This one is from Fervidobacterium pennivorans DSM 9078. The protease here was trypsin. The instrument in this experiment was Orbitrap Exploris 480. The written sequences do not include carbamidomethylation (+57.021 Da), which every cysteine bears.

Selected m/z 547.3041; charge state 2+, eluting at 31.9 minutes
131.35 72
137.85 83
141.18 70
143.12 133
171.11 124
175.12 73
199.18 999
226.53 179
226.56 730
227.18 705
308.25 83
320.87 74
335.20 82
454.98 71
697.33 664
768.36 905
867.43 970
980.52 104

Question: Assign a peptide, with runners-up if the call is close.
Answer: IIVAGGSAYSR (prob. 99%)

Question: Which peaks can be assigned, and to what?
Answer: 199.18 = a2; 867.43 = y9; 768.36 = y8; 227.18 = b2; 697.33 = y7; 143.12 = int VA-28; 171.11 = int VA; 980.52 = y10; 175.12 = y1